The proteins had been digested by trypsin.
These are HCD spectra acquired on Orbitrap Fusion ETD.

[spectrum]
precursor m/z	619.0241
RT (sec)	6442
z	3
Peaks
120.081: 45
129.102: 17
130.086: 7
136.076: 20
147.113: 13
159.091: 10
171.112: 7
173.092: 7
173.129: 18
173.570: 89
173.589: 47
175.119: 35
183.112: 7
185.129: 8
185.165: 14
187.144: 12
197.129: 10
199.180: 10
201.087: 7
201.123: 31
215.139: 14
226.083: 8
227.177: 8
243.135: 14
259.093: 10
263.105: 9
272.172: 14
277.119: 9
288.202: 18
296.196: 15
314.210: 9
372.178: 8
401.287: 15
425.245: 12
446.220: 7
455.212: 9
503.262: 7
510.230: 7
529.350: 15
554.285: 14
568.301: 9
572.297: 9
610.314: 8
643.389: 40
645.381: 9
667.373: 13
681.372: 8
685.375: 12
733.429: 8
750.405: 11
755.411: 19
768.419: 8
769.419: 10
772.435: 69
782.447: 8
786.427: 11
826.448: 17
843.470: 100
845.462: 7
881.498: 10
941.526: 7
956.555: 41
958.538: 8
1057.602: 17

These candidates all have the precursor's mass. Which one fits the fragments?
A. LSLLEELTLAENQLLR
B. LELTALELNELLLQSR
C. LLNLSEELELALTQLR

Candidate A.

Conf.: 99%
Labelled peaks: 843.47 -> y7 | 772.44 -> y6 | 956.56 -> y8 | 643.39 -> y5 | 175.12 -> y1 | 201.12 -> b2 | 755.41 -> y6-NH3 | 288.20 -> y2 | 173.13 -> a2 | 826.45 -> y7-NH3 | 1057.60 -> y9 | 401.29 -> y3 | 296.20 -> b3-H2O | 529.35 -> y4 | 215.14 -> int(LT) | 243.14 -> int(LE) | 667.37 -> b6-H2O | 187.14 -> int(LT-CO) | 685.38 -> b6 | 881.50 -> b8-H2O | 259.09 -> int(EE) | 199.18 -> int(LL-CO) | 197.13 -> int(LT-H2O) | 314.21 -> b3 | 185.13 -> int(LA) | 372.18 -> int(LEE) | 227.18 -> int(LL) | 201.09 -> int(AE) | 173.09 -> int(AE-CO) | 183.11 -> b2-H2O